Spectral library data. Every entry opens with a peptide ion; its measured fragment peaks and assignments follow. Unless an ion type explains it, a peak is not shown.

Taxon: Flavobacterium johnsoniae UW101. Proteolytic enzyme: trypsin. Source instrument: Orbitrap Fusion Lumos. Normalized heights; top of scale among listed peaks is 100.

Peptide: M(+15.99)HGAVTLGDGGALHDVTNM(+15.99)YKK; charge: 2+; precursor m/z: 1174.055
221.102|94 (b2-CH4SO)
257.105|16 (a2)
275.207|15 (y2)
278.124|36 (b3-CH4SO)
285.100|100 (b2)
342.121|67 (b3)
349.160|48 (b4-CH4SO)
365.192|16 (int. HGAV)
385.163|24 (a4)
413.158|96 (b4)
448.228|54 (b5-CH4SO)
484.232|28 (a5)
512.226|65 (b5)
549.275|19 (b6-CH4SO)
595.263|36 (b6-H2O)
613.273|16 (b6)
635.349|14 (y5-CH4SO)
662.359|23 (b7-CH4SO)
708.348|18 (b7-H2O)
726.355|18 (b7)
736.395|30 (y6-CH4SO)
800.392|27 (y6)
834.406|24 (b9-CH4SO)
835.463|31 (y7-CH4SO)
898.403|20 (b9)
899.458|23 (y7)
948.449|14 (b11-CH4SO)
950.489|30 (y8-CH4SO)
1014.487|28 (y8)
1019.482|17 (b12-CH4SO)
1087.543|41 (y9-CH4SO)
1132.565|15 (b13-CH4SO)
1142.056|40 (precursor-CH4SO++)
1151.545|22 (y9)
1200.626|14 (y10-CH4SO)
1384.652|15 (b15-CH4SO)
1385.703|65 (y13-CH4SO)
1449.701|39 (y13)
1483.715|15 (b16-CH4SO)
1500.734|16 (y14-CH4SO)
1557.752|53 (y15-CH4SO)
1621.748|23 (y15)
1670.836|24 (y16-CH4SO)
1771.884|33 (y17-CH4SO)
1772.885|43 (y17-CH4SO 13C)
1835.881|18 (y17)
Certainty: high, 99%

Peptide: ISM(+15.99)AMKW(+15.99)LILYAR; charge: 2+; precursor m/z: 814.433
173.127|16 (a2)
175.118|23 (y1)
201.122|20 (b2)
235.073|18 (int. SM(+15.99))
306.111|26 (int. SM(+15.99)A)
409.217|20 (y3)
419.194|33 (b4)
522.301|31 (y4)
635.386|40 (y5)
748.466|53 (y6)
950.539|100 (y7)
1078.633|62 (y8)
1209.669|33 (y9)
1280.710|32 (y10)
Certainty: fairly high, 90%
Other contenders: ISM(+15.99)AM(+15.99)KWLILYAR (very low, 5%)

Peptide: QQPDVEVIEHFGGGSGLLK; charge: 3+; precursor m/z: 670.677
185.091|11 (int. PD-CO)
201.122|21 (int. VE-CO)
213.086|94 (int. PD)
229.117|23 (int. VE)
239.113|83 (b2-H2O)
240.097|60 (b2-NH3)
257.123|34 (b2)
260.196|36 (y2)
267.107|12 (int. EH)
312.154|61 (int. PDV)
328.184|17 (int. VEV)
344.142|15 (int. DVE)
441.196|59 (int. PDVE)
486.764|23 (y10++)
540.264|53 (int. PDVEV)
585.306|23 (y17+++)
607.826|16 (y12++)
631.371|12 (y7)
664.675|16 (precursor-H2O+++)
679.304|25 (b6-H2O)
688.396|100 (y8)
721.881|26 (y14++)
771.412|14 (y15++)
771.916|23 (y15++ 13C)
778.366|12 (b7-H2O)
810.373|24 (b16-H2O++)
828.930|13 (y16++)
829.432|20 (y16++ 13C)
835.462|100 (y9)
877.454|51 (y17++)
891.452|22 (b8-H2O)
972.521|80 (y10)
1020.495|17 (b9-H2O)
1083.552|12 (y11-H2O)
1101.561|55 (y11)
1214.644|56 (y12)
1313.725|16 (y13)
1442.742|13 (y14)
Certainty: high, 99%

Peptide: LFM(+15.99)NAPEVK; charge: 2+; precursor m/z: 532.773
120.080|70 (imm. F)
129.101|19 (y1-H2O)
130.085|12 (y1-NH3)
147.112|27 (y1)
199.107|13 (int. PE-CO)
227.101|16 (int. PE)
228.169|5 (y2-H2O)
233.164|100 (a2)
246.180|46 (y2)
261.158|27 (b2)
262.084|16 (int. M(+15.99)N)
295.110|11 (int. FM(+15.99))
298.138|4 (int. APE)
326.169|18 (int. PEV)
333.121|18 (int. M(+15.99)NA)
357.211|5 (y3-H2O)
370.699|6 (y7-CH4SO++)
375.223|5 (y3)
402.698|12 (y7++)
408.193|7 (b3)
409.152|8 (int. FM(+15.99)N)
412.180|5 (int. NAPE)
444.232|12 (y8-CH4SO++)
454.264|4 (y4-H2O)
472.274|96 (y4)
476.232|22 (y8++)
480.189|10 (int. FM(+15.99)NA)
500.774|6 (precursor-CH4SO++)
525.299|4 (y5-H2O)
529.274|5 (b5-CH4SO)
543.310|33 (y5)
593.271|8 (b5)
640.326|10 (y6-NH3)
657.353|71 (y6)
740.389|63 (y7-CH4SO)
787.365|4 (y7-NH3)
804.387|83 (y7)
887.456|18 (y8-CH4SO)
951.454|20 (y8)
Certainty: high, 99%

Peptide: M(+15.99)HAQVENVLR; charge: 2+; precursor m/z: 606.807
175.118|11 (y1)
209.102|3 (int. HA)
221.102|36 (b2-CH4SO)
257.105|6 (a2)
267.090|3 (b2-H2O)
271.175|2 (y2-NH3)
285.100|28 (b2)
288.202|4 (y2)
292.139|9 (b3-CH4SO)
338.127|2 (b3-H2O)
343.160|2 (int. VEN)
356.137|13 (b3)
387.270|2 (y3)
420.197|3 (b4-CH4SO)
484.195|4 (b4)
484.285|1 (y4-NH3)
501.312|10 (y4)
519.266|2 (b5-CH4SO)
533.291|15 (y9++)
574.809|16 (precursor-CH4SO++)
583.263|2 (b5)
598.296|3 (precursor-NH3++)
630.354|16 (y5)
729.421|23 (y6)
826.348|2 (b7)
839.468|7 (y7-H2O)
840.456|9 (y7-NH3)
857.479|43 (y7)
911.490|3 (y8-NH3)
925.414|2 (b8)
928.515|100 (y8)
1065.573|8 (y9)
Certainty: high, 99%

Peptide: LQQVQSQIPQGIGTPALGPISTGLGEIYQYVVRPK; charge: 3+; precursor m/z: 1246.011
200.138|16 (int. QV-CO)
216.097|26 (int. QS)
226.117|41 (int. PQ)
228.133|29 (int. QV)
242.149|70 (b2)
283.139|53 (int. PQG)
311.171|21 (int. SQI-H2O)
329.181|21 (int. SQI)
344.155|20 (int. QSQ)
356.191|38 (int. QQV)
370.207|100 (b3)
396.223|50 (int. IPQG)
400.264|30 (y3)
441.280|16 (a4)
443.223|18 (int. QVQS)
457.239|19 (int. QSQI)
469.275|36 (b4)
499.332|24 (y4)
554.292|19 (int. PQGIGT)
597.331|15 (b5)
598.401|28 (y5)
684.362|16 (b6)
761.461|38 (y6)
794.412|19 (b7-H2O)
795.401|16 (b7-NH3)
812.426|24 (b7)
889.518|24 (y7)
925.503|31 (b8)
1052.583|50 (y8)
1129.628|27 (y21++)
1165.665|35 (y9)
1294.702|18 (y10)
1351.727|78 (y11)
1406.266|40 (y27++)
1464.809|18 (y12)
1521.830|44 (y13)
1522.830|45 (y13 13C)
1622.874|25 (y14)
1623.877|31 (y14 13C)
1709.911|45 (y15)
1920.043|33 (y17)
1977.064|53 (y18)
Certainty: high, 99%